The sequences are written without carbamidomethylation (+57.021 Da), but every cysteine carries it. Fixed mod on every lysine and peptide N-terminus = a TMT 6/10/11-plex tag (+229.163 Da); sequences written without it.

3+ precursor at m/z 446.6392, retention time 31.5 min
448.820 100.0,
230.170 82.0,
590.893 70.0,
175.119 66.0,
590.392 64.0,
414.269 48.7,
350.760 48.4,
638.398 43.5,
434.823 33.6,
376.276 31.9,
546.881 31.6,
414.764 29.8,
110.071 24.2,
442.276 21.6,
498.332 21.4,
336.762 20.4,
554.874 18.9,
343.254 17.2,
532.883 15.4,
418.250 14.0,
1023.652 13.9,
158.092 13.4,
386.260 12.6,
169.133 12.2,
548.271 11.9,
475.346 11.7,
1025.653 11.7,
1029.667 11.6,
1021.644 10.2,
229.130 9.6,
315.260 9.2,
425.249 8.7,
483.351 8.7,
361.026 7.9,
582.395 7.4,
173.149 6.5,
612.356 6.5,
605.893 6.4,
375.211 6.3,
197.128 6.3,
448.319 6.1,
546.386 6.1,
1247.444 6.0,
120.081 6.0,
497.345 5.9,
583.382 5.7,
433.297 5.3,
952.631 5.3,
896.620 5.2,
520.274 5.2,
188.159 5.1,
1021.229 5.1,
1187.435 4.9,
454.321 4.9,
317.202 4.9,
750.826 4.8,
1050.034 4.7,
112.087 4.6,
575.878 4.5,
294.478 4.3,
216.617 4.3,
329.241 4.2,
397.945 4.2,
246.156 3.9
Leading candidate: LKPVPVAR
Assignment confidence: firm
Modified residues: only the fixed ones
Error: -0.2 ppm
Cleavages seen: 6 of 7
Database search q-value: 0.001
Protein match: Gelsolin-like domain-containing protein (CAPG, A0ABI7W0S4)
Protein positions: 58-65
Order not fixed by the main ion series: P3-V4
Peak annotations:
448.820 100.0 <b(4)++>,
230.170 82.0 <whole tag>,
590.893 70.0 <none>,
175.119 66.0 <y(1)>,
590.392 64.0 <none>,
414.269 48.7 <none>,
350.760 48.4 <b(2)++>,
638.398 43.5 <y(6)>,
434.823 33.6 <none>,
376.276 31.9 <none>,
546.881 31.6 <b(6)++>,
414.764 29.8 <none>,
110.071 24.2 <none>,
442.276 21.6 <y(4)>,
498.332 21.4 <y(7)++>,
336.762 20.4 <none>,
554.874 18.9 <none>,
343.254 17.2 <b(1)>,
532.883 15.4 <none>,
418.250 14.0 <none>,
1023.652 13.9 <none>,
158.092 13.4 <y(1)-NH3>,
386.260 12.6 <none>,
169.133 12.2 <none>,
548.271 11.9 <none>,
475.346 11.7 <none>,
1025.653 11.7 <none>,
1029.667 11.6 <none>,
1021.644 10.2 <none>,
229.130 9.6 <y(2)-NH3>,
315.260 9.2 <a(1)>,
425.249 8.7 <y(4)-NH3>,
483.351 8.7 <none>,
361.026 7.9 <none>,
582.395 7.4 <b(7)++>,
173.149 6.5 <none>,
612.356 6.5 <none>,
605.893 6.4 <none>,
375.211 6.3 <none>,
197.128 6.3 <none>,
448.319 6.1 <none>,
546.386 6.1 <none>,
1247.444 6.0 <none>,
120.081 6.0 <none>,
497.345 5.9 <b(5)++>,
583.382 5.7 <none>,
433.297 5.3 <none>,
952.631 5.3 <none>,
896.620 5.2 <none>,
520.274 5.2 <none>,
188.159 5.1 <none>,
1021.229 5.1 <none>,
1187.435 4.9 <none>,
454.321 4.9 <none>,
317.202 4.9 <none>,
750.826 4.8 <none>,
1050.034 4.7 <none>,
112.087 4.6 <imm. R-NH3>,
575.878 4.5 <none>,
294.478 4.3 <none>,
216.617 4.3 <none>,
329.241 4.2 <none>,
397.945 4.2 <none>,
246.156 3.9 <y(2)>

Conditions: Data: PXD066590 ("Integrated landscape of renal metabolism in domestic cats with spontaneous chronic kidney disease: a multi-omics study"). Sample source (organism): Felis catus. Digestion of the proteins employed trypsin. Note that the instrument was Orbitrap Fusion Lumos.